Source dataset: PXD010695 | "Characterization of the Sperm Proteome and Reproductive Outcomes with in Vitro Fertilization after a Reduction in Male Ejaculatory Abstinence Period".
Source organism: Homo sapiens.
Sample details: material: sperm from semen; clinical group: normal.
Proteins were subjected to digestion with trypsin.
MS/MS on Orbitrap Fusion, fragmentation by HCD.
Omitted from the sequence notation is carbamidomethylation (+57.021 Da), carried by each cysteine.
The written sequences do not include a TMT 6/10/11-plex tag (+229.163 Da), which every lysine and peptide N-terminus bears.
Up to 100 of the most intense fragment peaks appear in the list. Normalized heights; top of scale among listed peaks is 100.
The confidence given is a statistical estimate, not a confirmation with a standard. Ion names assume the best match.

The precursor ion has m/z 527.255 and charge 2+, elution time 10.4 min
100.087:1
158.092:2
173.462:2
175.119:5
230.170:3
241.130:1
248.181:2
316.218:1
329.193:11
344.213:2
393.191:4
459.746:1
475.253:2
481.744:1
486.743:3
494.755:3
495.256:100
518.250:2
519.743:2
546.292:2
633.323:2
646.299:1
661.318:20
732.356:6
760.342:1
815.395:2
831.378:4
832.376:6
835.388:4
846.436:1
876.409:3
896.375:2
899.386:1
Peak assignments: 495.256 parent-CH4SO^2+; 661.318 b4; 329.193 y3-CH4SO; 732.356 b5; 175.119 y1; 393.191 y3; 230.170 whole tag; 815.395 b6-CH4SO; 344.213 b1; 633.323 a4; 158.092 y1-NH3; 475.253 b2; 546.292 b3; 518.250 parent-H2O^2+; 646.299 y6-CH4SO; 316.218 a1
Likeliest peptide: NMADAM(ox)R
Confidence: 99%
Modified residues: oxidation on M6; Elemental formula: C38[13C]4H73N12[15N]O14S2; Calculated mass: 1052.4946 Da; Bonds covered: 6 of 6; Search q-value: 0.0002; Protein match: ATP-citrate synthase (ACLY, P53396); Protein positions: 555-561; Precursor neutral mass: 1052.495 Da